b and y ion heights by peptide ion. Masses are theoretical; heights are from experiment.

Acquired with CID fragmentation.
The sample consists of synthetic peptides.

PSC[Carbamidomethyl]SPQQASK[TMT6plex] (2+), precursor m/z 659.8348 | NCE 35
345.123 6 b3
376.276 18 y1
432.155 15 b4
444.261 20 y6++
463.308 51 y2
487.777 9 y7++
529.208 5 b5
534.345 44 y3
567.792 18 y8++
611.308 10 y9++
662.403 3 y4
785.325 9 b7
790.462 6 y5
856.362 11 b8
887.515 100 y6
943.394 3 b9
974.547 25 y7
1134.578 2 y8

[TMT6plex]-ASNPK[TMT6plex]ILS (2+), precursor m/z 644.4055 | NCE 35
301.207 5 b1
388.239 5 b2
478.800 34 b5++
502.282 13 b3
535.342 50 b6++
591.884 100 b7++
599.335 2 b4
689.476 1 y4
786.529 16 y5
900.572 5 y6
987.604 11 y7

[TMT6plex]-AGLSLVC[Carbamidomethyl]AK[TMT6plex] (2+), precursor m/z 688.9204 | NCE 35
301.207 26 b1
358.229 27 b2
376.276 43 y1
447.313 32 y2
471.313 45 b3
510.310 1 y7++
558.345 45 b4
607.344 100 y3
671.429 61 b5
706.412 57 y4
770.497 64 b6
819.496 32 y5
906.528 77 y6
930.528 23 b7
1001.565 21 b8
1019.612 19 y7
1076.634 44 y8

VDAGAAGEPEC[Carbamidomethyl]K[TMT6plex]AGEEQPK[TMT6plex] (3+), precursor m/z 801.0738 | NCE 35
376.276 3 y1
414.198 2 b5
473.328 20 y2
485.235 5 b6
542.257 2 b7
601.387 5 y3
671.299 16 b8
672.898 6 y8++
707.845 3 b12++
730.430 11 y4
743.364 9 b13++
752.913 7 y9++
768.352 19 b9
771.875 5 b14++
817.435 1 y10++
836.396 7 b15++
859.472 2 y5
865.961 100 y11++
897.395 1 b10
900.917 3 b16++
916.494 5 y6
930.482 11 y12++
958.993 50 y13++
964.947 25 b17++
987.531 3 y7
994.512 16 y14++
1013.473 1 b18++
1030.030 3 y15++
1058.541 3 y16++
1094.059 2 y17++

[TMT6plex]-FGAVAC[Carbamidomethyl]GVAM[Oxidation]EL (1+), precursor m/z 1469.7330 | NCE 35
434.260 5 b2
505.297 19 b3
604.366 37 b4
675.403 33 b5
795.338 3 y7
835.433 34 b6
866.375 3 y8
892.455 40 b7
965.443 1 y9
991.523 100 b8
1062.560 83 b9
1093.502 4 y11
1209.596 24 b10
1338.638 50 b11

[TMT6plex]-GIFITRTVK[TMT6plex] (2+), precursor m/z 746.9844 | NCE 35
287.192 40 b1
366.750 5 y4++
376.276 100 y1
400.276 62 b2
417.274 5 y5++
459.292 20 b6++
473.816 15 y6++
475.344 59 y2
509.816 12 b7++
547.344 89 b3
559.350 17 b8++
576.392 62 y3
603.892 13 y8++
660.428 82 b4
732.493 30 y4
761.476 22 b5
833.541 46 y5
917.577 30 b6
946.625 37 y6
1018.625 17 b7
1093.693 93 y7
1117.693 40 b8
1206.777 17 y8

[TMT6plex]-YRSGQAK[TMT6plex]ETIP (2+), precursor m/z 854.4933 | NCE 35
549.335 1 b2
625.375 6 b7++
689.896 21 b8++
740.420 49 b9++
796.962 100 b10++
816.503 1 y5
821.447 2 b5
892.484 1 b6
1159.652 1 y9

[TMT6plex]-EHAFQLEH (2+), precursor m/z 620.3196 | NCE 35
285.119 8 y2
357.692 2 b4++
359.213 5 b1
398.203 10 y3
421.722 41 b5++
441.217 3 y7++
478.264 25 b6++
496.272 9 b2
526.262 6 y4
542.785 58 b7++
567.309 17 b3
673.330 6 y5
714.377 18 b4
744.367 5 y6
842.436 26 b5
881.426 6 y7
955.520 35 b6
1084.562 100 b7

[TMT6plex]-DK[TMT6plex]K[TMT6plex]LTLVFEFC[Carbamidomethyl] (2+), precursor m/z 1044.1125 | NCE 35
326.117 1 y2
345.197 6 b1
637.426 7 b5++
693.968 15 b6++
702.455 3 b2
743.502 52 b7++
814.380 2 y6
817.036 28 b8++
872.018 29 y10++
881.558 62 b9++
915.428 5 y7
955.092 100 b10++
1028.512 4 y8
1059.713 2 b3
1172.797 6 b4
1385.770 3 y9
1386.929 2 b6
1485.997 3 b7
1633.066 1 b8
1743.028 4 y10

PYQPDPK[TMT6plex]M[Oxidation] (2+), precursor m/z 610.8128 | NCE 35
261.123 13 b2
368.199 2 y4++
389.182 48 b3
416.725 8 y5++
480.755 12 y6++
486.235 1 b4
523.311 1 y2
528.290 16 b7++
562.286 4 y7++
601.262 28 b5
620.364 31 y3
735.391 3 y4
832.444 100 y5
1055.572 1 b7